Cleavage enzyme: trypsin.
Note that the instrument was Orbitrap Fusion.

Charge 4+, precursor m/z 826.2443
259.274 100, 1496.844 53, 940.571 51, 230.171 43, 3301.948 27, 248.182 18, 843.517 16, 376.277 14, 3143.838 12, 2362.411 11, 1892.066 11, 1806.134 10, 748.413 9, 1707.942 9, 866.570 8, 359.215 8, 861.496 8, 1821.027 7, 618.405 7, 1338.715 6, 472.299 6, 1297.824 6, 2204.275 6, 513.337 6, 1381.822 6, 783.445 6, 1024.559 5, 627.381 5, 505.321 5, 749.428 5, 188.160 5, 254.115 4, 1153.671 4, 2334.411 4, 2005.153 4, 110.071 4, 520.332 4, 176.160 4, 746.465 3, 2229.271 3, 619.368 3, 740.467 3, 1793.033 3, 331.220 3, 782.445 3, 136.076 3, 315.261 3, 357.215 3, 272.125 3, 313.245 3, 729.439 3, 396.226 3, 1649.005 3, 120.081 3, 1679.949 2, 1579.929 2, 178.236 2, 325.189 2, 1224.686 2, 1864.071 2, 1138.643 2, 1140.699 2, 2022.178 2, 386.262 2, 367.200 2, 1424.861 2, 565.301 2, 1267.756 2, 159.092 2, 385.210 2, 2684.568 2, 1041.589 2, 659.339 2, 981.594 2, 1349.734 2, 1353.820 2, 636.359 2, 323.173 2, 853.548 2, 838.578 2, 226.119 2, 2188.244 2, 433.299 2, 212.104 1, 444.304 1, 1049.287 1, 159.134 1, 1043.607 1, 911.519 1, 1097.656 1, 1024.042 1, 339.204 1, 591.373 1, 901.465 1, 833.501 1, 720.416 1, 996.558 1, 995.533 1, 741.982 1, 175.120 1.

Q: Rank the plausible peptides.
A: (tmt)-ELFELYK(tmt)DPNLAIK(tmt)PPQLEK(tmt), confident, 99%

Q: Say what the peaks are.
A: {"120.081": "Imm-F", "136.076": "Imm-Y", "212.104": "int PN", "226.119": "int PQ", "230.171": "intact tag", "323.173": "int PPQ", "325.189": "int PNL", "331.220": "a1", "339.204": "int PQL", "359.215": "b1", "376.277": "y1", "396.226": "int PNLA", "444.304": "a2", "472.299": "b2", "505.321": "y2", "565.301": "int PPQLE", "591.373": "a3", "618.405": "y3", "619.368": "b3", "636.359": "int YK(tmt)D", "720.416": "a4", "729.439": "y4-NH3", "746.465": "y4", "748.413": "b4", "833.501": "a5", "843.517": "y5", "861.496": "b5", "866.570": "int PNLAIK(tmt)", "940.571": "y6", "996.558": "a6", "1024.559": "b6", "1297.824": "y7", "1353.820": "a7", "1381.822": "b7", "1496.844": "b8", "1679.949": "a10", "1707.942": "b10", "1793.033": "a11", "1806.134": "y12", "1821.027": "b11", "1864.071": "a12", "1892.066": "b12", "2005.153": "b13", "2334.411": "a14", "2362.411": "b14", "2684.568": "b17"}

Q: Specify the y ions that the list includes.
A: y1, y2, y3, y4, y5, y6, y7 and y12.

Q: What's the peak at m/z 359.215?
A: The peak at m/z 359.215 comes from b1, that is, the first residue (E), charge 1+.

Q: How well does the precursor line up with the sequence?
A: Theoretical m/z = 826.2450, thus error = -0.8 ppm.